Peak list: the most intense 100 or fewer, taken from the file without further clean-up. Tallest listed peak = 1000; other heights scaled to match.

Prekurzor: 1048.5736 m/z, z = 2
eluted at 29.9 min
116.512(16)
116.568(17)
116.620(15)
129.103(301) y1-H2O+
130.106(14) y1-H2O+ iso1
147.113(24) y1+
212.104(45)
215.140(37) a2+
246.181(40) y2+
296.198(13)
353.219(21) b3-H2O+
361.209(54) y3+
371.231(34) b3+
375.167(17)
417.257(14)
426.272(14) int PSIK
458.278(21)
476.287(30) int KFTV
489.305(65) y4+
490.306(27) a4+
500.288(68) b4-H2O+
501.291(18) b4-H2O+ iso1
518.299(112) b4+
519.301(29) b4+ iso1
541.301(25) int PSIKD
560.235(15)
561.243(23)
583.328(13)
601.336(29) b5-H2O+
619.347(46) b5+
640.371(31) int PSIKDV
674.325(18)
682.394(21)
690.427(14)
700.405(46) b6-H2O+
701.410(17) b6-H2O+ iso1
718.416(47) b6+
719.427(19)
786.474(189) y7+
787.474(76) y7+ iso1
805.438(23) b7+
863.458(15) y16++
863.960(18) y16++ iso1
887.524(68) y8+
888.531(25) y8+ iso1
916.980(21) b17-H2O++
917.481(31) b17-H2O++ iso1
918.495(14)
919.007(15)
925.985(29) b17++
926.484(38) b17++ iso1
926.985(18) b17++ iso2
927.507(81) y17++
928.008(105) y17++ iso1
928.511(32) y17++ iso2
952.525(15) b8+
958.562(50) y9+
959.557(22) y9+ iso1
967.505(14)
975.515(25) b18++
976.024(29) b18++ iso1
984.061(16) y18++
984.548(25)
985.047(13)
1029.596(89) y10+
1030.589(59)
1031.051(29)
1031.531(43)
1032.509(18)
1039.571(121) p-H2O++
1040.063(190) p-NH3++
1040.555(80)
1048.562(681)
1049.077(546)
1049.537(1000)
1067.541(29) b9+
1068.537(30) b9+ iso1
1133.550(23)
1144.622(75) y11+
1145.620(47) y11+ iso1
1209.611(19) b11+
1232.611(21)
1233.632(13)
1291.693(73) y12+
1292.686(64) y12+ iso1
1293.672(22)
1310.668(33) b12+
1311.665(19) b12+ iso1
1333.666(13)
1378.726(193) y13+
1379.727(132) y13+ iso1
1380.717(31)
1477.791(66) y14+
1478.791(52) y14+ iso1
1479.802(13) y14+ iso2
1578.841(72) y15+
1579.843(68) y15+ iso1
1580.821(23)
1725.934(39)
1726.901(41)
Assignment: EIKFTVSFDAATPSIKDVK
Estimated confidence: firm
Could also be: -
Molecular formula: C96H154N22O30; Monoisotopic mass: 2095.1201 Da; Precursor error: +6.0 ppm; Cleavages seen: 16 of 18; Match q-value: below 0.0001; Source protein: Small ribosomal subunit protein eS24 (rps24e, P61193); Protein's organism: Methanococcus maripaludis; Residues whose order the peaks leave open: P13-I15

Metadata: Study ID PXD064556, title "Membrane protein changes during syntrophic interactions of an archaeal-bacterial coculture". The study's record names Nitratidesulfovibrio vulgaris str. Hildenborough and Methanococcus maripaludis S2. Sample details: treatment: monoculture; material: whole cells; medium: CCMA medium, anaerobic, 37 °C; time: stationary phase. Peptides were produced with trypsin as the protease. Fragment spectra were generated by HCD and measured on Orbitrap Exploris 480.